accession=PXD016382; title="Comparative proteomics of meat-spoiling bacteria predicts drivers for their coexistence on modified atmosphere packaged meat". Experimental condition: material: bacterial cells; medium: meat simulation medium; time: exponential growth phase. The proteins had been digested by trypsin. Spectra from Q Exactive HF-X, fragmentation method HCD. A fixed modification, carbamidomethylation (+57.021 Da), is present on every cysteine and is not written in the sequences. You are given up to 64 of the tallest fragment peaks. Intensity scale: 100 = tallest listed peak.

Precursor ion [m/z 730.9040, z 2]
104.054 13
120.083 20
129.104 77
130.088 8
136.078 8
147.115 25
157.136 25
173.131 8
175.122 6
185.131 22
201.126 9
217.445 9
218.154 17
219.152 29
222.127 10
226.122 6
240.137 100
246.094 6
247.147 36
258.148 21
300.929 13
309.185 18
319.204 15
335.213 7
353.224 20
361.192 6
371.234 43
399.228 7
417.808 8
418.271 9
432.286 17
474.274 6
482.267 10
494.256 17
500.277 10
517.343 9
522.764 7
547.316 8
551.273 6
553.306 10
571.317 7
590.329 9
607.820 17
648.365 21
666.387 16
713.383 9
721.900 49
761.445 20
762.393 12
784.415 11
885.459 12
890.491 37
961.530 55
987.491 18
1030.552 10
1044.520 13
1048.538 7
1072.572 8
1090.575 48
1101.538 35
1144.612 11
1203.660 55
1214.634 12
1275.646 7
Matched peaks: 147.115 = y1, 218.154 = y2, 319.204 = y3, 432.286 = y4, 547.316 = y5, 648.365 = y6, 761.445 = y7, 890.491 = y8, 961.530 = y9, 1090.575 = y10, 1203.660 = y11, 666.387 = y12²⁺, 258.148 = b2, 371.234 = b3, 500.277 = b4, 571.317 = b5, 129.104 = y1-H2O, 130.088 = y1-NH3, 201.126 = y2-NH3, 1072.572 = y10-H2O, 240.137 = b2-H2O, 353.224 = b3-H2O, 482.267 = b4-H2O, 553.306 = b5-H2O, 721.900 = parent-H2O²⁺
Sequence: EKLEAEITDLTAK (confident)
Modifications: none; Elemental formula: C63H109N15O24; Precursor error: +11.3 ppm; Matched intensity: 59%; Bond coverage: 12 of 12; Protein match: Secreted cell wall DL-endopeptidase (CKN69_04625, A0A2R8A3L5); Protein positions: 84-96; Taxon: Carnobacterium divergens
Further peaks fit a co-eluting peptide: FVIGGPQGDSGLTGR, 2+, precursor 730.89. Ions: 175.122 = y1, 247.147 = b2, 474.274 = b5, 590.329 = y6, 1044.520 = y11, 1101.538 = y12, 1214.634 = y13